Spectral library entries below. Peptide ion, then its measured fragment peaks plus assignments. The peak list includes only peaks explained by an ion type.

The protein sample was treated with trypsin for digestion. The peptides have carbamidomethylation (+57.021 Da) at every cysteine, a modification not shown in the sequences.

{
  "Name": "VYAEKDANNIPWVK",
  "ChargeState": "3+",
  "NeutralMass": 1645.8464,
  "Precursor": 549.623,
  "data": {"129.102": [49, "y1-H2O"], "130.086": [10, "y1-NH3"], "136.076": [100, "imm. Y"], "147.113": [21, "y1"], "207.112": [11, "int(YA-CO)"], "235.108": [7, "int(YA)"], "235.144": [40, "a2"], "246.181": [9, "y2"], "263.138": [11, "b2"], "284.139": [15, "int(PW)"], "383.206": [6, "int(PWV)"], "529.313": [43, "y4"], "592.822": [10, "y10++"], "692.864": [14, "y12++"], "774.389": [8, "y13++"], "1056.545": [8, "y9"]}
}
Estimated confidence: very strong

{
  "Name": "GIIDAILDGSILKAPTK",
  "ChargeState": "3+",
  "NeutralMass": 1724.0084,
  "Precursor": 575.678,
  "data": {"129.102": [8, "y1-H2O"], "143.118": [100, "a2"], "147.113": [10, "y1"], "157.134": [12, "int(AI-CO)"], "171.113": [33, "b2"], "185.128": [8, "int(AI)"], "187.071": [9, "int(DA)"], "199.181": [10, "int(II-CO)"], "201.124": [9, "int(SI)"], "227.175": [5, "int(II)"], "229.118": [25, "int(ID)"], "284.196": [6, "b3"], "300.156": [58, "int(IDA)"], "342.203": [6, "int(IID)"], "345.214": [22, "y3"], "413.240": [15, "int(IIDA)"], "416.251": [20, "y4"], "457.787": [10, "y9++"], "515.302": [14, "y10++"], "544.345": [13, "y5"], "571.843": [34, "y11++"], "628.386": [18, "y12++"], "657.432": [14, "y6"], "663.905": [21, "y13++"], "721.418": [31, "y14++"], "770.516": [8, "y7"], "777.959": [21, "y15++"], "914.566": [24, "y9"], "1029.595": [38, "y10"], "1142.679": [31, "y11"]}
}
Estimated confidence: very strong

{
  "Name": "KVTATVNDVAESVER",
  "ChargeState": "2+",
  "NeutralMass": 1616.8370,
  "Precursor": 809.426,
  "data": {"173.092": [7, "int(TA)"], "175.119": [21, "y1"], "210.160": [8, "b2-H2O"], "228.170": [18, "b2"], "256.130": [7, "int(TAT-H2O)"], "274.141": [7, "int(TAT)"], "329.221": [11, "b3"], "372.259": [9, "a4"], "400.255": [14, "b4"], "483.292": [9, "b5-H2O"], "490.261": [22, "y4"], "501.302": [10, "b5"], "582.364": [8, "b6-H2O"], "600.372": [15, "b6"], "619.302": [9, "y5"], "690.342": [29, "y6"], "789.411": [34, "y7"], "800.424": [41, "parent-H2O++"], "829.444": [11, "b8"], "904.437": [23, "y8"], "1018.479": [78, "y9"], "1117.546": [47, "y10"], "1218.594": [57, "y11"], "1289.635": [36, "y12"], "1373.660": [7, "y13-NH3"], "1390.681": [100, "y13"], "1489.751": [23, "y14"]}
}
Estimated confidence: very strong

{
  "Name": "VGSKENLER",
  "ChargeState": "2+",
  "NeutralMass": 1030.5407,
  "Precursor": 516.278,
  "data": {"72.081": [28, "imm. V"], "84.081": [19, "imm. K-NH3"], "86.097": [6, "imm. L/I"], "129.102": [100, "a2"], "157.097": [15, "b2"], "175.119": [28, "y1"], "216.134": [11, "a3"], "255.145": [5, "int(GSK-H2O)"], "273.156": [5, "int(GSK)"], "304.162": [4, "y2"], "386.208": [4, "y6-NH3++"], "394.716": [18, "y6++"], "417.245": [5, "y3"], "438.233": [33, "y7++"], "457.736": [7, "y8-H2O++"], "466.743": [72, "y8++"], "507.273": [26, "parent-H2O++"], "507.767": [24, "parent-NH3++"], "531.289": [20, "y4"], "642.315": [7, "y5-H2O"], "660.330": [40, "y5"], "788.429": [9, "y6"], "875.459": [11, "y7"], "932.486": [13, "y8"]}
}
Estimated confidence: very strong